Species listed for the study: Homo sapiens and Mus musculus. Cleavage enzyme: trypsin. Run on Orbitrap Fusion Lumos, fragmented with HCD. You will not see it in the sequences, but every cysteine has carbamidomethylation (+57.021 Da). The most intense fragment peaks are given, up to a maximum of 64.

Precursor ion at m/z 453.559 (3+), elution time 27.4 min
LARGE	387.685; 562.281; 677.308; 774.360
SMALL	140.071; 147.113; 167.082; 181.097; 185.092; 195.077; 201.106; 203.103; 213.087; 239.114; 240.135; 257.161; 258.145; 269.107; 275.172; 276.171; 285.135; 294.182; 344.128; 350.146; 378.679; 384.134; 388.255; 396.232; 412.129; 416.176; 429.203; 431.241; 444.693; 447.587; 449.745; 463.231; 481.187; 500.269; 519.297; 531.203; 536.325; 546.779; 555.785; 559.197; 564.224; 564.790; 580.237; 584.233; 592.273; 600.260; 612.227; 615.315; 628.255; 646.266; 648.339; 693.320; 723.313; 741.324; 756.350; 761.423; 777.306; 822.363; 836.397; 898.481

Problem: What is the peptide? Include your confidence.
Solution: {"ETETHLEMLQK": 0.99}

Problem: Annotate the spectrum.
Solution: [(147.113, "y_1"), (275.172, "y_2"), (388.255, "y_3"), (519.297, "y_4"), (648.339, "y_5"), (761.423, "y_6"), (898.481, "y_7"), (449.745, "y_7^2"), (500.269, "y_8^2"), (564.790, "y_9^2"), (615.315, "y_10^2"), (257.161, "y_2-18"), (258.145, "y_2-17"), (555.785, "y_9-18^2"), (213.087, "b_2-18"), (580.237, "b_5-18"), (693.320, "b_6-18"), (822.363, "b_7-18"), (203.103, "a_2")]
Looks chimeric with: MPDMHFK, 2+, precursor 453.20. Ions: y_2 294.182, b_3 344.128, y_3 431.241, y_4 562.281, b_5 612.227, y_5 677.308, y_6 774.360